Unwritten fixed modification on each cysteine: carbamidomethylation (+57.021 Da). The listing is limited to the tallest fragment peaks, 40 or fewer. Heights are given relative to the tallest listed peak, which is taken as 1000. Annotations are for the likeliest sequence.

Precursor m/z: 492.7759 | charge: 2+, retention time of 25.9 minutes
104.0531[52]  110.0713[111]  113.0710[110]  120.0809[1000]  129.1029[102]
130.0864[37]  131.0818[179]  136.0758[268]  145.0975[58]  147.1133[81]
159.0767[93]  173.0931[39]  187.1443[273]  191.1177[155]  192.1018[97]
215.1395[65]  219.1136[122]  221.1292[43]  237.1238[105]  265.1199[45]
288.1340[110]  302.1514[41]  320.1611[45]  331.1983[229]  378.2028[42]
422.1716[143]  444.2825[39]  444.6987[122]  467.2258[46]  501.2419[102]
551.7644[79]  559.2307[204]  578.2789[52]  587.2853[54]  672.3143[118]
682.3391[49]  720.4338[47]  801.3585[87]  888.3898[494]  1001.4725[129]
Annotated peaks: 129.1029 [y1-H2O], 130.0864 [y1-NH3], 136.0758 [imm. Y], 147.1133 [y1], 237.1238 [a2], 265.1199 [b2], 331.1983 [y3], 444.2825 [y4], 720.4338 [y6]
Possible peptides:
* YTYLIPSK [low, 50%]
* YTYIIPSK [low, 50%]
These differ only by I and L, which have the same mass.
Observed mass: 983.537 Da
Probable co-eluting peptide: GTFATLSELHCDK, charge 3, m/z 493.57; its peaks: 159.0767 [b2], 422.1716 [y3], 559.2307 [y4], 672.3143 [y5], 801.3585 [y6], 888.3898 [y7], 1001.4725 [y8]

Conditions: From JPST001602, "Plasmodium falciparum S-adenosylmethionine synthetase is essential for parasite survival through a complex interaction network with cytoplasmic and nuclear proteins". The sample: organism: Plasmodium falciparum; strain: NF54; extract: streptavidin pull-down of biotinylated proteins; method: nanoLC-MS/MS Orbitrap Exploris 480 DDA positive mode. Enzymatic digestion was performed using trypsin. MS2 fragmentation method: HCD.